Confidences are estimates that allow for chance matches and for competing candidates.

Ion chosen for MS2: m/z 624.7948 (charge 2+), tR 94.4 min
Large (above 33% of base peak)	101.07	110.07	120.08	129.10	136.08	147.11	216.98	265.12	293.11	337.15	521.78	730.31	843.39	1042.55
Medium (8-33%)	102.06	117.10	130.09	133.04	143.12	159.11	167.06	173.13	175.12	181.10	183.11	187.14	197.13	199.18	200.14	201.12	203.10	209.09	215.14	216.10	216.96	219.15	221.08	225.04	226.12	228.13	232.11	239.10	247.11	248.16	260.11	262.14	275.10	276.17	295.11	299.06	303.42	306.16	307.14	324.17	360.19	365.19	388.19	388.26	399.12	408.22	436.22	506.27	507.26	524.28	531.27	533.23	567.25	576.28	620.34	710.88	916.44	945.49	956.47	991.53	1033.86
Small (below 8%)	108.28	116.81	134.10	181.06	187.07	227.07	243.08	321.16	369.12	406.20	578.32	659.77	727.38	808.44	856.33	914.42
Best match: EYILYSDSMK - 0.99
Modified residues: none
Chemical formula: C56H85N11O19S
Calculated mass: 1247.5744 Da
Mass error: +0.5 ppm
Protein match: Sorting nexin-30 (SNX30, Q5VWJ9)
Residues whose order the peaks leave open: E1-Y2, S6-D7, S8-M9
Assigned peaks: 147.11 -> y1, 365.19 -> y3, 567.25 -> y5, 730.31 -> y6, 843.39 -> y7, 956.47 -> y8, 293.11 -> b2, 406.20 -> b3, 129.10 -> y1-H2O, 130.09 -> y1-NH3, 275.10 -> b2-H2O, 388.19 -> b3-H2O, 102.06 -> a1, 265.12 -> a2, 136.08 -> immonium Y

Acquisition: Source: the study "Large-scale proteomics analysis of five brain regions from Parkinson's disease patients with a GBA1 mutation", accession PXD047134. The material is from Homo sapiens. Recorded for this sample: material: brain tissue; clinical group: idiopathic Parkinson's disease. Proteins were cut into peptides with trypsin. Data were collected with HCD fragmentation on Q Exactive HF.